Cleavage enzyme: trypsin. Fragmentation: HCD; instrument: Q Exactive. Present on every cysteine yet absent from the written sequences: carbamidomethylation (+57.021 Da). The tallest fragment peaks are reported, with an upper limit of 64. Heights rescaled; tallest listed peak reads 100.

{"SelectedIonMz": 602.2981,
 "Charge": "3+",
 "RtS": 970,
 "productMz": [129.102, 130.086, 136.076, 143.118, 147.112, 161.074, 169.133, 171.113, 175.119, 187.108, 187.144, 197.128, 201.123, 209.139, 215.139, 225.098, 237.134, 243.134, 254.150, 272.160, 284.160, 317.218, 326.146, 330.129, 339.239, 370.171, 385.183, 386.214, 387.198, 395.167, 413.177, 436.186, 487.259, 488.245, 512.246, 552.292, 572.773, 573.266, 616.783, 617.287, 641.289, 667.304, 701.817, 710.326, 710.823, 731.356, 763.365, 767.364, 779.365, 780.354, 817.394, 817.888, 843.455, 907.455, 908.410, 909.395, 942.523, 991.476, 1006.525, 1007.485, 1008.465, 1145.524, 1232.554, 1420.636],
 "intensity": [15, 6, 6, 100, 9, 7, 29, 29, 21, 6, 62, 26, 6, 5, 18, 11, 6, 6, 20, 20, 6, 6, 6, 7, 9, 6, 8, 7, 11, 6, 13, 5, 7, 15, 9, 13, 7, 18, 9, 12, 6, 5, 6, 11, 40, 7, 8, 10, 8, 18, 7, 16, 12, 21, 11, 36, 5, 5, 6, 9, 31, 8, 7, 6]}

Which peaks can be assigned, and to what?
* 175.12 = y1
* 387.20 = y3
* 488.25 = y4
* 617.29 = y5
* 780.35 = y6
* 909.40 = y7
* 1008.47 = y8
* 1145.52 = y9
* 573.27 = y9++
* 1232.55 = y10
* 616.78 = y10++
* 667.30 = y11++
* 1420.64 = y12
* 710.82 = y12++
* 767.36 = y13++
* 817.89 = y14++
* 171.11 = b2
* 272.16 = b3
* 370.17 = y3-NH3
* 701.82 = y12-H2O++
* 254.15 = b3-H2O
* 143.12 = a2
* 187.14 = internal IT-CO
* 197.13 = internal IT-H2O
* 201.12 = internal IS
* 209.14 = internal HV-CO
* 215.14 = internal IT
* 225.10 = internal SH
* 237.13 = internal HV
* 326.15 = internal TSH
* 413.18 = internal STSH
* 136.08 = imm. Y

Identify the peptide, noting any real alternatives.
- GITISTSHVEYETPN[Deamidated]R (confidence 95%)

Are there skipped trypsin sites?
No.